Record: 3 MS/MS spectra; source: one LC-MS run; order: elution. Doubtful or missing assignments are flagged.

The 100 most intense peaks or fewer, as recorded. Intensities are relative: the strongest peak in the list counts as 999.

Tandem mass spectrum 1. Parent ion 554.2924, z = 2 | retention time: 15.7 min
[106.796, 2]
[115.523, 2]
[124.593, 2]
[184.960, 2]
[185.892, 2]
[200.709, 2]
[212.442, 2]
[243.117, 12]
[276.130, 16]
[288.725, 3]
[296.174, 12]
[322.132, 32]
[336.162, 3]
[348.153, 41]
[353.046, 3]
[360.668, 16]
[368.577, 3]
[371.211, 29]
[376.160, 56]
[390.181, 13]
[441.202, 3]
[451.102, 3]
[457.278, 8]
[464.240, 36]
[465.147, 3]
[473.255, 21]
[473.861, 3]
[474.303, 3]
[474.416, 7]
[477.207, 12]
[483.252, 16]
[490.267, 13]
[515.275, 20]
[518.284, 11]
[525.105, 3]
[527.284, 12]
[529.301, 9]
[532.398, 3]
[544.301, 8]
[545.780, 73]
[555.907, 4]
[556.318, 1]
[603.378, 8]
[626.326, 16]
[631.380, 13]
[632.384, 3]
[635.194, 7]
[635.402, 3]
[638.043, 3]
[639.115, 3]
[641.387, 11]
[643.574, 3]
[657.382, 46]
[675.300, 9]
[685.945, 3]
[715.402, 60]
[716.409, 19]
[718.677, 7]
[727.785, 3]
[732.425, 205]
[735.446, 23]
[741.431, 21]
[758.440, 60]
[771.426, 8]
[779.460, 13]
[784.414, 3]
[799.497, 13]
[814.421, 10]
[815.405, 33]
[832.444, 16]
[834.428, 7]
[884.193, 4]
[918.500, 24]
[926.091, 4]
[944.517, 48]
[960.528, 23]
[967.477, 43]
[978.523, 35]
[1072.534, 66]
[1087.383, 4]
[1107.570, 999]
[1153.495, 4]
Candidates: {"(+26.02)-YWTLKNKE": "75%", "something else": "25%"}
Fragment ions:
b2 376.160
TLKN internal 457.278
b3 477.207
y4 518.284
precursor-NH3++ 545.780
y5 631.380
y5 isotope 632.384
y6-NH3 715.402
y6-NH3 isotope 716.409
y6 732.425
b6-H2O 814.421
b6-NH3 815.405
b6 832.444
y7 918.500
b7 960.528

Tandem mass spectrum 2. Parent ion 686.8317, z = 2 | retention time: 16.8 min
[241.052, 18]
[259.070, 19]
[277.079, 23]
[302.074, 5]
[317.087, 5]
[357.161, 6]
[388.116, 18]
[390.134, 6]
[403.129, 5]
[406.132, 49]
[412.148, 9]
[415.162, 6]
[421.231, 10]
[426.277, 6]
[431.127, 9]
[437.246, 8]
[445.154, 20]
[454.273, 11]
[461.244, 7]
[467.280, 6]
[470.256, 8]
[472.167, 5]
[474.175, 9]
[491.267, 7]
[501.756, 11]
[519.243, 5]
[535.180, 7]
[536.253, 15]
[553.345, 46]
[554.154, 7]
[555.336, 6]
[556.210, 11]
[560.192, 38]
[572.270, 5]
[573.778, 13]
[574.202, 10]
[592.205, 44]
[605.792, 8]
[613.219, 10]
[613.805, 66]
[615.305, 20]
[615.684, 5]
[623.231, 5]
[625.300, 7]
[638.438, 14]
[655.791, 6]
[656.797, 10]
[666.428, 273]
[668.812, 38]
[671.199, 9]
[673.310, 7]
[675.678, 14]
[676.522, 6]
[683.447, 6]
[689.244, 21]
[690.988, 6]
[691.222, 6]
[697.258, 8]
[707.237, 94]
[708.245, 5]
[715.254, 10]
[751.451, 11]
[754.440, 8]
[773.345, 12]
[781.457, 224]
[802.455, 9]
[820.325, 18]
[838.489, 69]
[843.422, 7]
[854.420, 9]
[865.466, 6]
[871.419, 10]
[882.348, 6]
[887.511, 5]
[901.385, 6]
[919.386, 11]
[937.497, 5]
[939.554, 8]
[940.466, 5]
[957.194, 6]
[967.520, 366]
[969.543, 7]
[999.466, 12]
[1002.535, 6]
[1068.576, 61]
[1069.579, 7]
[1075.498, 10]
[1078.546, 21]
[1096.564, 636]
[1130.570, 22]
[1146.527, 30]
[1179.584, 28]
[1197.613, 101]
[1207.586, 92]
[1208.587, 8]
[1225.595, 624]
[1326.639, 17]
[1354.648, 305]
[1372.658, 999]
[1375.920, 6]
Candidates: {"(+26.02)-LSARVLDGEEEE": "80%", "something else": "20%"}
Fragment ions:
b4-NH3 437.246
GEEE internal 445.154
b4 454.273
y4 535.180
b5 553.345
y10++ 573.778
y5-H2O 574.202
y5 592.205
a6 638.438
b6 666.428
y6 707.237
y6 isotope 708.245
b7 781.457
y7 820.325
b8 838.489
y8-H2O 901.385
y8 919.386
b9 967.520
y9 1075.498
b10-H2O 1078.546
b10 1096.564
y10 1146.527
a11 1197.613
b11-H2O 1207.586
b11-H2O isotope 1208.587
b11 1225.595
precursor 1372.658

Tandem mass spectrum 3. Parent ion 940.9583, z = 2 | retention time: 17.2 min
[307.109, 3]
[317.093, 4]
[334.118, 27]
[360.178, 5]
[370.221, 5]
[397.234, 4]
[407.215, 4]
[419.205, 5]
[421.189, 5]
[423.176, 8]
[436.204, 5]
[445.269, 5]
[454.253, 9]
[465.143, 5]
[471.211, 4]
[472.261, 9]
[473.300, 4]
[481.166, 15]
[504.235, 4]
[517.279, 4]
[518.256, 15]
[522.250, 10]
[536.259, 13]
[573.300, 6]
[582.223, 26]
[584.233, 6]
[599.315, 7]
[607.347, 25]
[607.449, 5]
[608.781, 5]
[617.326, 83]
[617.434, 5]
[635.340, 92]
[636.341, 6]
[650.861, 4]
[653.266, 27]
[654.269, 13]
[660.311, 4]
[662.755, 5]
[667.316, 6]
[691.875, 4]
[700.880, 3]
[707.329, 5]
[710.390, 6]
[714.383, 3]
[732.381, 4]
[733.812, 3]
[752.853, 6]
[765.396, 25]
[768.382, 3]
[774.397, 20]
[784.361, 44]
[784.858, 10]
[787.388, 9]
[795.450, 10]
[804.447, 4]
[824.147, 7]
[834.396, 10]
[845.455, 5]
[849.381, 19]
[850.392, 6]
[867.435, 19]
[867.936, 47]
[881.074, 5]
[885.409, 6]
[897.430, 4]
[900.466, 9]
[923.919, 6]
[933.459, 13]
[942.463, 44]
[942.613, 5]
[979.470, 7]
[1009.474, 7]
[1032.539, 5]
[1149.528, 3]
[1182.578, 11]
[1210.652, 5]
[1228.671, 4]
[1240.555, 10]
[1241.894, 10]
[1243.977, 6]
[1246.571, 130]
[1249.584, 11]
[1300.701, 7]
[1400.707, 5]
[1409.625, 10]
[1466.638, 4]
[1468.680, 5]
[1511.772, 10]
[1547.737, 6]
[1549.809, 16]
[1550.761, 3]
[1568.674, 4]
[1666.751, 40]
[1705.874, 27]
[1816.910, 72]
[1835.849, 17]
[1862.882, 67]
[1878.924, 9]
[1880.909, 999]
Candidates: {"ITVTGYPGDKPVATM(+15.99)WE": "98%"}
Fragment ions:
y3 481.166
y4 582.223
a6 607.347
b6-H2O 617.326
b6 635.340
b6 isotope 636.341
y5 653.266
y5 isotope 654.269
b14-H2O++ 691.875
b14++ 700.880
b7-H2O 714.383
b7 732.381
b15-H2O++ 765.396
b15++ 774.397
y14++ 784.361
y14++ isotope 784.858
y7 849.381
y7 isotope 850.392
b16++ 867.435
b10 1032.539
y10 1149.528
y11-CH4SO 1182.578
b12-H2O 1210.652
b12 1228.671
y11 1246.571
y12 1409.625
y13 1466.638
y15 1666.751
precursor 1880.909

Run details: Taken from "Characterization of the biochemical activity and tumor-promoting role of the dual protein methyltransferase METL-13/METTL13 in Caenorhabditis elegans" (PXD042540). Species of origin: Caenorhabditis elegans. Mixed-stage worm extracts; EEF-1A enriched on strong cation exchange spin columns, gel band (~50 kDa) excised, in-gel chymotrypsin or Glu-C digestion, C18 desalting; nanoLC-MS/MS on Q Exactive or timsTOF Pro. Peptides were produced with Glu-C as the protease.